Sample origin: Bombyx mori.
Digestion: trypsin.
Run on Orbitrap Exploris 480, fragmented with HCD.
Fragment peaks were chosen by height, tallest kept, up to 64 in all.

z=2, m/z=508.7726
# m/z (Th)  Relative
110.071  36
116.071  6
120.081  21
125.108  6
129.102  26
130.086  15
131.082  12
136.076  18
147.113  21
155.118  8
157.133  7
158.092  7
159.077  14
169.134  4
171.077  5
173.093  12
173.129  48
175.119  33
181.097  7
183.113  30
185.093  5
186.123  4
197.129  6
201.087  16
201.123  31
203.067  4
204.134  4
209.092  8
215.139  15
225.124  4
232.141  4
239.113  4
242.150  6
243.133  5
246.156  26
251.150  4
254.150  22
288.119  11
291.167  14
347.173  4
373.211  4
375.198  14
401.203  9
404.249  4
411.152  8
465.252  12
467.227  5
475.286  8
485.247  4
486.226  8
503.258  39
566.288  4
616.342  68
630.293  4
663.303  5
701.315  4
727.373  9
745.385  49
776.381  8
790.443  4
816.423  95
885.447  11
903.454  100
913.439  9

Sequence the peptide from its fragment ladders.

The precursor has m/z 508.7726 and charge 2+, which gives a neutral mass of 1015.531 Da.

y ions in order from the C-terminus, measured from water plus a proton (19.018):
y1 175.119: +156.101 = R
y2 246.156: +71.037 = A
y3 375.198: +129.042 = E
y4 503.258: +128.060 = Q
y5 616.342: +113.084 = L/I
y6 745.385: +129.043 = E
y7 816.423: +71.038 = A
y8 903.454: +87.031 = S
Remainder from the last y ion to MH+: 113.08 = L/I

The b-ion series, read from the N-terminus, with a start of 1.007 (one proton):
b2 201.123: +200.116 = possibly L/I + S, or T + V (order not shown)
b4 401.203: +200.080 = possibly A + E (order not shown)

The peptide comes out as LSAELQEAR, calculated mass 1015.530 Da. Note that the steps do not separate L from I.

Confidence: confident
Peak annotations:
int SA-CO	131.082
y1-NH3	158.092
int SA	159.077
int AE-CO	173.093
a2	173.129
y1	175.119
b2-H2O	183.113
int AE	201.087
b2	201.123
int EL-CO	215.139
int EL-H2O	225.124
int LQ	242.150
int EL	243.133
y2	246.156
b3-H2O	254.150
int SAE	288.119
a4	373.211
y3	375.198
b4	401.203
y4-H2O	485.247
y4	503.258
y5	616.342
y6-H2O	727.373
y6	745.385
y7	816.423
y8-H2O	885.447
y8	903.454